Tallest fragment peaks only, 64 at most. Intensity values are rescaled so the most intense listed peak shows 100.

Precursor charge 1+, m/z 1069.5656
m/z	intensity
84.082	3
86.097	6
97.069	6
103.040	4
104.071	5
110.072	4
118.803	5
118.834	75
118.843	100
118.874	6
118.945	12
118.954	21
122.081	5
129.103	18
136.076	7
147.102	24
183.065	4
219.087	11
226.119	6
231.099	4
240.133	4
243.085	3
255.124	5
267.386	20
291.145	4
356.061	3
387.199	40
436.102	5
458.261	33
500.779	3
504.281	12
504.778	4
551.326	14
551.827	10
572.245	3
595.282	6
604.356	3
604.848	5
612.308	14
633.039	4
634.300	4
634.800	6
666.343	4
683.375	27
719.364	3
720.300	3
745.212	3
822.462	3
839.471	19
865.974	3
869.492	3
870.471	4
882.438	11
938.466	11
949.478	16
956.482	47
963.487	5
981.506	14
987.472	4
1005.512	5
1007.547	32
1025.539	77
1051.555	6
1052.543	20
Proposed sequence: TERPQPQTL (high, 98%)
Modified residues: none | Chemical formula: C45H76N14O16 | Mass error: +1.8 ppm | Explained intensity: 23% | Bonds covered: 4 of 8 | Source protein: Dynactin subunit 6 (DCTN6, O00399) | Position in protein: 154-162 | Taxon: Homo sapiens | Neutral mass: 1068.558 Da | Residues the ladder does not order: T1-E2, P4-Q5, P6-T8
Assigned peaks: 387.199 (b3); 458.261 (y4); 683.375 (y6); 1052.543 (precursor-NH3); 839.471 (y7); 612.308 (b5); 938.466 (b8); 1051.555 (precursor-H2O); 86.097 (imm L/I); 595.282 (b5-NH3); 666.343 (y6-NH3); 231.099 (b2); 822.462 (y7-NH3)

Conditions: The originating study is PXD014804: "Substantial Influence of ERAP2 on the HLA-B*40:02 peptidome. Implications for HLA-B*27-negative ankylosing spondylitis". The sample was prepared from Homo sapiens. Enzyme: none (no digestion step). The mass spectrometer used was Q Exactive, with HCD as the fragmentation method.